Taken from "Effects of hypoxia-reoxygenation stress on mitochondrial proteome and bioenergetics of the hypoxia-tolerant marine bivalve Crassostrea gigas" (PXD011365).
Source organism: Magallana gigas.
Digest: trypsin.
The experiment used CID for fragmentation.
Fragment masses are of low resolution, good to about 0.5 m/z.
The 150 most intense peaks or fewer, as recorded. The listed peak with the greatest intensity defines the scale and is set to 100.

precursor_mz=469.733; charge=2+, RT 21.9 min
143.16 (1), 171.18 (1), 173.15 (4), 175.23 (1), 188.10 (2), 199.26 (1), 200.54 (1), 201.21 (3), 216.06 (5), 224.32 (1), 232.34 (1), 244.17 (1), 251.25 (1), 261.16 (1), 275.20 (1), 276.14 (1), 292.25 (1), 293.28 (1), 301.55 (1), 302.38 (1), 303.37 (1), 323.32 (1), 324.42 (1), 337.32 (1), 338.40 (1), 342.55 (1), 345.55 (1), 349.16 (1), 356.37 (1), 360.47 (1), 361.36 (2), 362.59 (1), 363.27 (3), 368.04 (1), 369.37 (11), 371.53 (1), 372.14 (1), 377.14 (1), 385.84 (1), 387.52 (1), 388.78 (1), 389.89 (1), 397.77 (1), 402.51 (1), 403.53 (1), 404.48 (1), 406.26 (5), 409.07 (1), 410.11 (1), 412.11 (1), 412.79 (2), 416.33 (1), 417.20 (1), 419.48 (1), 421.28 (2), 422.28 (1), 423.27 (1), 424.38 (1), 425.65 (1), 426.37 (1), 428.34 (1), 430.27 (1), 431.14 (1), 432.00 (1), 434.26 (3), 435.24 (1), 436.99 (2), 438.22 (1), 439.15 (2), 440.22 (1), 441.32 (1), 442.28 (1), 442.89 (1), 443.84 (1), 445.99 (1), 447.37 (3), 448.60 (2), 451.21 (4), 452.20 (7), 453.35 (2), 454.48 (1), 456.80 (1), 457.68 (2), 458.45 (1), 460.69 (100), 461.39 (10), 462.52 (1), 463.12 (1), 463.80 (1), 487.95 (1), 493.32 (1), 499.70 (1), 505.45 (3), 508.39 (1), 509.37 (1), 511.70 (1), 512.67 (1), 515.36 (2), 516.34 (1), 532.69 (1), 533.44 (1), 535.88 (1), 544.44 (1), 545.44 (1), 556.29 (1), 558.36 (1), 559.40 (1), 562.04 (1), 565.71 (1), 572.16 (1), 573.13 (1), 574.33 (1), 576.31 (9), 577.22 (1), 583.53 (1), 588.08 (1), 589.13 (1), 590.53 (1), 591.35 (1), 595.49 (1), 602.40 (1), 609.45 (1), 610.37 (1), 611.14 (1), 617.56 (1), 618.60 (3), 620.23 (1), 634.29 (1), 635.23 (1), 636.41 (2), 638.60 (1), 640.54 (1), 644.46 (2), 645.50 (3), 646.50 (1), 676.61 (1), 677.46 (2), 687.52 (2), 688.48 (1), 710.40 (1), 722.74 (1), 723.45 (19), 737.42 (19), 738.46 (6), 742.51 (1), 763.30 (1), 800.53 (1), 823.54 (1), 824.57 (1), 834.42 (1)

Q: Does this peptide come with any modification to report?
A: No.

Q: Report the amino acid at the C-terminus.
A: Lysine, symbol K.

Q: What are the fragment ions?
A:
576.31  y6
723.45  y7
216.06  b2
363.27  b3
434.26  b4
460.69  precursor-H2O 2+
435.24  b4 M+1
577.22  y6 M+1

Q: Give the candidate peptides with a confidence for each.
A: NTFAVGSDK, probability 0.99

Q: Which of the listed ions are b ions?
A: b2, b3 and b4.

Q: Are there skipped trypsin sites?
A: No.

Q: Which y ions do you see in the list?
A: y6 and y7.

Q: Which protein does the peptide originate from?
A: WD repeat-containing protein 65 (CGI_10020318, K1QFI0), residues 544 to 552; it is shared, with other genes numbering 1.